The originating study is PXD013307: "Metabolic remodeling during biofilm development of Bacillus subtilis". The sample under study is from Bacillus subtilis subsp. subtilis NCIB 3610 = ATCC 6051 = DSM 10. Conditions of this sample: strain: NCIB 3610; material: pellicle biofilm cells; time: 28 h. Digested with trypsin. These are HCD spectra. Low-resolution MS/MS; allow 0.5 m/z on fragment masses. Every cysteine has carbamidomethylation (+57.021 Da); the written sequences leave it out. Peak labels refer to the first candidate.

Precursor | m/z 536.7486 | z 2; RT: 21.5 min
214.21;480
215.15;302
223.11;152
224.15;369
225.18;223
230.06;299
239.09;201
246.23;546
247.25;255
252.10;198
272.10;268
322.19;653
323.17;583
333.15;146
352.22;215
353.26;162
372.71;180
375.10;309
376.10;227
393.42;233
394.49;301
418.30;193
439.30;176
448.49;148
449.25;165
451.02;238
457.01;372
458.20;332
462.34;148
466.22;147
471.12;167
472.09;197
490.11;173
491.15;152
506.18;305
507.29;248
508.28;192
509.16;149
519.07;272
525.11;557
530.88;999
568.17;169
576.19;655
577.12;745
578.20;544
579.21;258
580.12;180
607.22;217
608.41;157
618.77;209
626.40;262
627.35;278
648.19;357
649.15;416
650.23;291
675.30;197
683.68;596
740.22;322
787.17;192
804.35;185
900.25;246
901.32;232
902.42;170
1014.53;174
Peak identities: y_2 272.10; y_4 506.18; y_5 577.12; y_6 740.22; b_3 333.15
Candidates, best first:
  M[+15.9949]GQYAAYPR (90%)
Modifications: oxidation on M1
Monoisotopic mass: 1071.4808 Da
Precursor error: +1.8 ppm
Explained intensity: 10%
Protein match: Plipastatin synthase subunit B (ppsB, P39846)
Location: 1490-1498
Measured neutral mass: 1071.483 Da